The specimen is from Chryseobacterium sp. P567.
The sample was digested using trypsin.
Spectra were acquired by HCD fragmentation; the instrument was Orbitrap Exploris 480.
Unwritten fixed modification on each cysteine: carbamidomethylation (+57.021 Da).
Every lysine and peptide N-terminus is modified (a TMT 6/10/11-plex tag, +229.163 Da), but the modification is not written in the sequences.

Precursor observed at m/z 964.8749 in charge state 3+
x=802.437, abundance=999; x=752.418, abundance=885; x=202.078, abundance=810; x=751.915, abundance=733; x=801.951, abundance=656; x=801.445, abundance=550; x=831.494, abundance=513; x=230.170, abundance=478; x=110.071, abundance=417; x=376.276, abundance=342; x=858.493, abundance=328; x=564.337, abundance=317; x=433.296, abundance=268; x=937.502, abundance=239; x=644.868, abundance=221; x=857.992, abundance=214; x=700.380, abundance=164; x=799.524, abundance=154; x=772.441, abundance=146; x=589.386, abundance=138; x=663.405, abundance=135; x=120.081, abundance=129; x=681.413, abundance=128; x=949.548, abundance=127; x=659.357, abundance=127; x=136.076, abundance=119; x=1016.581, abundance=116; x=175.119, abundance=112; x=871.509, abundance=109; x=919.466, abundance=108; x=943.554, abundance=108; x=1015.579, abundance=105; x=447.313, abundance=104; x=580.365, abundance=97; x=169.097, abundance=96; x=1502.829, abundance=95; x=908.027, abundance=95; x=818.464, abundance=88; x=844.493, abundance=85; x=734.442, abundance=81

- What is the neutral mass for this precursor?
  That works out to 2891.603 Da: (m/z − 1.00728) × 3.

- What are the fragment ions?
    376.28 y1 +K
  433.30 y2 +G
  564.34 y3 +M
  663.41 y4 +V
  734.44 y5 +A
  831.49 y6 +P
  644.87 b7++
  1502.83 b9 +VD
  751.92 b9++
  801.45 b10++ +V
  857.99 b11++ +I
  1015.58 y8-CH4SO
  230.17 cleaved tag
  752.42 b9++ iso1
  801.95 b10++ iso1
  858.49 b11++ iso1
  1016.58 y8-CH4SO iso1

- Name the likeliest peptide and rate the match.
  {"IKEGWTDVDVIVTM[Oxidation]PAVMGK": 0.99}

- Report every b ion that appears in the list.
  b7, b9, b10 and b11.

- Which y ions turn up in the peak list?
  y1, y2, y3, y4, y5 and y6.

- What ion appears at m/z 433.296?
  Ion y2 is the peak at m/z 433.296: the last 2 residues (GK), charge 1+.